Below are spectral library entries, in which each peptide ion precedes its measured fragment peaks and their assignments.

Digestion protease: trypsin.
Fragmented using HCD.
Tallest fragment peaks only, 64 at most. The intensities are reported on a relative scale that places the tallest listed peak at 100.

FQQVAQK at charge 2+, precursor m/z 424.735
101.071 7 Imm-Q
103.054 1
110.071 1
120.081 100 Imm-F
129.066 1
129.102 11 y1-H2O
130.086 5 y1-NH3
131.049 2
147.113 9 y1
165.102 28
182.129 1
183.113 1
186.092 2
200.103 4 int AQ
200.139 3 int QV-CO
210.124 1
228.135 2 int QV
239.114 1
239.150 1
240.098 4
240.134 3
242.081 4
248.139 1 a2
257.125 2 int QQ
257.161 4 y2-H2O
258.145 8 y2-NH3
259.108 6 b2-NH3
275.172 6 y2
276.134 10 b2
281.161 2
282.145 2
299.172 5 int QVA
311.171 4
329.182 1 y3-NH3
333.682 1
338.182 1
339.166 6
342.195 6
346.209 15 y3
356.193 1 int QQV
387.166 1 b3-NH3
404.193 3 b3
409.220 3
410.203 4
427.230 3 int QQVA
445.277 8 y4
539.285 1
555.327 6
556.309 11 y5-NH3
573.336 10 y5
667.341 2
683.384 2
684.368 13 y6-NH3
701.394 4 y6
Confidence: 0.99

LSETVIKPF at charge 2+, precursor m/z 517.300
102.055 28 Imm-E
110.071 5
120.081 7 Imm-F
125.108 5
129.102 98
136.076 4
155.118 9
173.129 51 a2
183.113 21 b2-H2O
185.093 4
185.165 5 int VI-CO
189.087 12 int SE-CO
195.076 3
197.165 3
199.072 6 int SE-H2O
201.124 49 b2
213.087 9 int ET-H2O
213.160 3 int VI
217.082 14 int SE
219.150 2
226.155 6 int KP
227.266 4
227.282 10
231.097 5 int ET
242.186 44 int IK
263.139 100 y2
266.150 3
284.161 3
294.145 5
300.119 19 int SET-H2O
312.155 30 b3-H2O
314.207 11 int TVI
318.130 18 int SET
330.166 20 b3
341.255 3 int VIK
365.220 3
371.193 6
373.225 3 y3-H2O
381.178 5
389.203 3
391.234 43 y3
399.188 30
409.172 4
413.203 9 b4-H2O
415.256 3
417.198 21 int SETV
425.238 3
431.214 4 b4
442.749 3
443.250 5 int ETVI
451.752 3 y8-H2O++
484.277 4
502.288 4 a5
504.318 15 y4
512.272 8 b5-H2O
530.282 7 b5
539.356 3
603.385 9 y5
704.435 16 y6
755.436 3
815.468 5 y7-H2O
833.480 4 y7
902.502 3 y8-H2O
920.508 11 y8
Confidence: 0.99